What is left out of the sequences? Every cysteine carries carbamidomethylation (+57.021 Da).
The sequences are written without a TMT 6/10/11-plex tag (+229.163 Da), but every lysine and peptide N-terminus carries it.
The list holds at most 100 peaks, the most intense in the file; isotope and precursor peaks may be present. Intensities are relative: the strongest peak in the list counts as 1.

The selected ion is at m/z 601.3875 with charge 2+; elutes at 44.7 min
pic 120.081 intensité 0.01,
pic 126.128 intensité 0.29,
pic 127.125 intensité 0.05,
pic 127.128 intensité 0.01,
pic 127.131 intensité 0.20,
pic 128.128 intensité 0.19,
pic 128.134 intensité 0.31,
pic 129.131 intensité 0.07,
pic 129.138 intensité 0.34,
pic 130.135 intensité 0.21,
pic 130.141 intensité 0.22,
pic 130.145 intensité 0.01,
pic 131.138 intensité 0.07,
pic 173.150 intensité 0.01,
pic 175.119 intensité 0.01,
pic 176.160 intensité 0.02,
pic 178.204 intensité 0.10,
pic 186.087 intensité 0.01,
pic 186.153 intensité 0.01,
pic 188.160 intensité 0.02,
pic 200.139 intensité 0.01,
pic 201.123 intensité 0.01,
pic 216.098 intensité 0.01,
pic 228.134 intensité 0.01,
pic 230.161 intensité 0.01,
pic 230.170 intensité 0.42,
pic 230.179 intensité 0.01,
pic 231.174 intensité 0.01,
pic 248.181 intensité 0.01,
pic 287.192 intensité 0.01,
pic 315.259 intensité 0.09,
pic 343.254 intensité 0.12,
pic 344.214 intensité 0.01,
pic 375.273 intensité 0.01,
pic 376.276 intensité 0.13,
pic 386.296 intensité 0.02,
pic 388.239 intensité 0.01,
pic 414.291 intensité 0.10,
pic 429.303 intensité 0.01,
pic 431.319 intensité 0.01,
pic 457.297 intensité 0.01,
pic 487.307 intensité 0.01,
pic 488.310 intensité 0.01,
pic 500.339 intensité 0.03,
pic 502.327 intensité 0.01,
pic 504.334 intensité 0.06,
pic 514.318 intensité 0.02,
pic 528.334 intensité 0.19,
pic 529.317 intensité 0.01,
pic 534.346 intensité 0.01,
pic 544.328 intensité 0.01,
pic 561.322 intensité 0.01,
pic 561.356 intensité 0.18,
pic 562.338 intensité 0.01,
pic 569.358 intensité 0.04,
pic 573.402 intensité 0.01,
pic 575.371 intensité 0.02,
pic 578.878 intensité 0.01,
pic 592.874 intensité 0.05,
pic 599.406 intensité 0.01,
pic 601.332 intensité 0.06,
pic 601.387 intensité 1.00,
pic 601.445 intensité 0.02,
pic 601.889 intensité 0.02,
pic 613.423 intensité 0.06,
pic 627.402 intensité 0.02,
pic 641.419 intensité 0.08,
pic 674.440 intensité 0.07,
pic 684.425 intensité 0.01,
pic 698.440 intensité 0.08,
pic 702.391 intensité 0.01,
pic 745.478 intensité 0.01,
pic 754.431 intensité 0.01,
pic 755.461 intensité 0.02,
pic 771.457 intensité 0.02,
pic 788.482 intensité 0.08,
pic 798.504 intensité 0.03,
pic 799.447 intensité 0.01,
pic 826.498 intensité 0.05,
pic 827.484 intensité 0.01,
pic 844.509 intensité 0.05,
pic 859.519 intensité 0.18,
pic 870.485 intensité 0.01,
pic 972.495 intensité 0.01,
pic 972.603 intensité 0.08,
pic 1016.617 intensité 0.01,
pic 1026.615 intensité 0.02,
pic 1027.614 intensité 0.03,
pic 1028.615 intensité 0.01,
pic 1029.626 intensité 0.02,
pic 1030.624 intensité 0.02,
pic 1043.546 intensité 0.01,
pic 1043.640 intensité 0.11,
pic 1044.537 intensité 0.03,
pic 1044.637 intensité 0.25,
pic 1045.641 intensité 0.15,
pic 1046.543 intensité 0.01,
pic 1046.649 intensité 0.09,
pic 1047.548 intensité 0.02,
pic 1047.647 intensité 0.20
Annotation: 126.128 reporter ion; 127.125 reporter ion; 127.128 reporter ion; 127.131 reporter ion; 128.128 reporter ion; 128.134 reporter ion; 129.131 reporter ion; 129.138 reporter ion; 130.135 reporter ion; 130.141 reporter ion; 130.145 reporter ion; 131.138 reporter ion; 230.170 cleaved tag; 231.174 cleaved tag+i; 287.192 b(1); 344.214 b(2); 376.276 y(1); 429.303 a(3); 457.297 b(3); 487.307 y(3)-NH3; 504.334 y(3); 514.318 b(4); 575.371 y(4); 592.874 prec-NH3²⁺; 599.406 a(5); 601.387 prec²⁺; 601.889 prec²⁺+i; 627.402 b(5); 698.440 b(6); 745.478 y(6); 755.461 b(7); 798.504 a(8); 826.498 b(8)
Top candidate: GGLGLAGAK, good
Modified residues: only the fixed ones
Elemental formula: C48[13C]8H98N12[15N]2O14
Calculated mass: 1200.7596 Da
Precursor mass error: +0.7 ppm
Share of listed intensity explained: 58%
Backbone bonds with an ion: 8 of 8
Organism: Mus musculus
Order taken from the database: none

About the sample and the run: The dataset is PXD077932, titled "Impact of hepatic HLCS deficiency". The material is from Mus musculus. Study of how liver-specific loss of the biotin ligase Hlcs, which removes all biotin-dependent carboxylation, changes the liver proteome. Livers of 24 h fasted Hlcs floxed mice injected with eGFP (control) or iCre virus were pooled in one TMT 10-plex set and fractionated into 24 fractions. Conditions of this sample: run type: fraction series; material: liver; genotype: Hlcs floxed; time: 24 h fasted; tmt mix: eGFP-injected control and iCre-injected Hlcs liver knockout; fraction: 4. The protein sample was treated with trypsin for digestion. Instrument: Orbitrap Fusion Lumos, HCD.